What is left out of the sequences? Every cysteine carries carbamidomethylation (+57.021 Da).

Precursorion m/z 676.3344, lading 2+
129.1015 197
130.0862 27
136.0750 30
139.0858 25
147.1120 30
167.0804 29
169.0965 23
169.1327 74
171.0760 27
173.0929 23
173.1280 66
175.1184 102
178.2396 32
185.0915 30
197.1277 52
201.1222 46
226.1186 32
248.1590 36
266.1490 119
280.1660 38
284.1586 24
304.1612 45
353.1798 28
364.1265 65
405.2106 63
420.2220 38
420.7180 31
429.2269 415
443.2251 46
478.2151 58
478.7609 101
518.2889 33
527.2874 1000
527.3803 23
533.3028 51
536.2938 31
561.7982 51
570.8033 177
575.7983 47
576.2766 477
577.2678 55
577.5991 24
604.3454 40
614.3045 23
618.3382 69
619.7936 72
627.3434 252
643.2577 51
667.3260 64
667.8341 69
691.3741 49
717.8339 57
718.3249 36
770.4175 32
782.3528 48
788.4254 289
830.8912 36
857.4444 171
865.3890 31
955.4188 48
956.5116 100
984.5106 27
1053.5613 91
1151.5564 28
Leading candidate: LSPVS(+79.97)PSAKTER
Est. probability: 99%
Mods: phosphorylation on S5 | Molecular formula: C54H95N16O22P | Calculated monoisotopic mass: 1350.6544 Da | Intensity explained: 76% | Backbone bonds with an ion: 10 of 11 | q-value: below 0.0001 | Protein match: Ankyrin-2 (Ank2, Q8C8R3) | Species: Mus musculus | Precursor neutral mass: 1350.654 Da | Residues whose order the peaks leave open: P3-V4
Ions assigned:
y10-H3PO4²⁺	527.29
y10²⁺	576.28
y8-H3PO4²⁺	429.23
y7	788.43
prec-H3PO4²⁺	627.34
y11-H3PO4²⁺	570.80
y8-H3PO4	857.44
int SPV-H2O	266.15
y1	175.12
y9-H3PO4²⁺	478.76
y9-H3PO4	956.51
y10-H3PO4	1053.56
int PV-CO	169.13
y11²⁺	619.79
a2	173.13
int PVS(+79.97)	364.13
prec-H2O²⁺	667.33
y3	405.21
y8²⁺	478.22
int PV	197.13
y4	533.30
y6	691.37
y8	955.42
b2	201.12
y2	304.16
y5	604.35
b3-H2O	280.17
y7-H2O	770.42
int SP	185.09
int SP-H2O	167.08
y10	1151.56
int SPV	284.16

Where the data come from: The origin of the sample is Mus musculus. The enzyme used for digestion was trypsin. Data were collected with HCD fragmentation on Orbitrap Fusion Lumos.